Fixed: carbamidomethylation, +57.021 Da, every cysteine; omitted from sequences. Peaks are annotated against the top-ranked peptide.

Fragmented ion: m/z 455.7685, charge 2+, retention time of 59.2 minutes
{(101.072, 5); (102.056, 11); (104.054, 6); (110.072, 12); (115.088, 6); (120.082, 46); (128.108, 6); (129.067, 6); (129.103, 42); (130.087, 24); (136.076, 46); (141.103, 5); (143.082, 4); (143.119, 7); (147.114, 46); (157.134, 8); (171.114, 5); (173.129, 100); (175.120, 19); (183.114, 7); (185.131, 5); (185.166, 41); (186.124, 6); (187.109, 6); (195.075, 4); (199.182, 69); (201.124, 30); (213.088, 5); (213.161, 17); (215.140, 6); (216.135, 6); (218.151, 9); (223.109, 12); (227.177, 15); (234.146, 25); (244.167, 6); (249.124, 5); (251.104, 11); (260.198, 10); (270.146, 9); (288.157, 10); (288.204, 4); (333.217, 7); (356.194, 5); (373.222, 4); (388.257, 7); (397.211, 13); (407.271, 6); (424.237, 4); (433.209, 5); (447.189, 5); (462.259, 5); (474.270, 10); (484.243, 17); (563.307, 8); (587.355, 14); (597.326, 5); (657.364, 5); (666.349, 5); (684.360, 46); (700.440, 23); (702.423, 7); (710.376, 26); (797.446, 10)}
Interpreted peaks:
ion	m/z
a2	199.18
y6	684.36
immonium Y	136.08
y1	147.11
y1-H2O	129.10
y2	234.15
y1-NH3	130.09
y4	484.24
b2	227.18
y3	397.21
int(SLS)	288.16
y7	797.45
int(SLS-H2O)	270.15
y2-H2O	216.14
y6-H2O	666.35
y5	597.33
Assignment: IISLSYSK
P(correct): 99%
Modifications: none | Elemental formula: C42H71N9O13 | Calculated monoisotopic mass: 909.5171 Da | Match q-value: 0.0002 | Protein match: Proteasome regulatory particle lid subunit (RPN3, A0A1D8PD15) | Organism: Candida albicans | Order not fixed by the main ion series: none

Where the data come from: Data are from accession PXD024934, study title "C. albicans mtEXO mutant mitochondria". Sample organism: Candida albicans. Sample details: material: isolated mitochondria; extract: FASP trypsin digest. The digesting enzyme was trypsin. Acquired on LTQ Orbitrap Elite with HCD.